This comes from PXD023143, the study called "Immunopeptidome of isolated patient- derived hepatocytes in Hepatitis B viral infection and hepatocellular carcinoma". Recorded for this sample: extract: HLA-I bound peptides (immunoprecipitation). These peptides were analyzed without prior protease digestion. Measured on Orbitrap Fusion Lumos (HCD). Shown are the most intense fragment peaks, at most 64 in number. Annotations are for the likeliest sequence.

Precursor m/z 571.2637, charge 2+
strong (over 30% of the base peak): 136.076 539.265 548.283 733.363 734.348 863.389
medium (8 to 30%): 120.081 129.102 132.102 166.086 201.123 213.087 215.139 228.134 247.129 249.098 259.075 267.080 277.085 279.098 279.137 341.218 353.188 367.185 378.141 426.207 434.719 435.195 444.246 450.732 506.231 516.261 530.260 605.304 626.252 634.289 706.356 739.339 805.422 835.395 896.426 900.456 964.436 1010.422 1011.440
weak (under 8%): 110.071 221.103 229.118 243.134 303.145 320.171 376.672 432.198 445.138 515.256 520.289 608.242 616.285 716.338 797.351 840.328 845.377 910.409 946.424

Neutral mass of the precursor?
The calculation (m/z − 1.00728) × 2 returns 1140.513 Da.

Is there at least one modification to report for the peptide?
The answer is yes: oxidation on M8.

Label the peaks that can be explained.
132.102	y1 +L
279.137	y2 +M[Oxidation]
320.171	b2 +YR
435.195	b3 +D
548.283	b4 +I
605.304	b5 +G
734.348	b6 +E
863.389	b7 +E
432.198	b7 2+
1010.422	b8 +M[Oxidation]
215.139	y2-CH4SO
303.145	b2-NH3
716.338	b6-H2O
845.377	b7-H2O
946.424	b8-CH4SO
520.289	a4
706.356	a6
835.395	a7
539.265	precursor-CH4SO 2+
136.076	immonium Y

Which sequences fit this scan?
  YRDIGEEM[Oxidation]L (prob. 99%)

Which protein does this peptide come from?
Kinesin-like protein KIF1C (KIF1C, O43896), residues 74 to 82; it is shared, with other genes numbering 1.

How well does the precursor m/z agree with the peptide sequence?
We calculate m/z 571.2633, so the error is +0.6 ppm.

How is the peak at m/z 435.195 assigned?
Assignment for m/z 435.195: b3, i.e. the first 3 residues (YRD), charge 1+.

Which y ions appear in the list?
y1 and y2.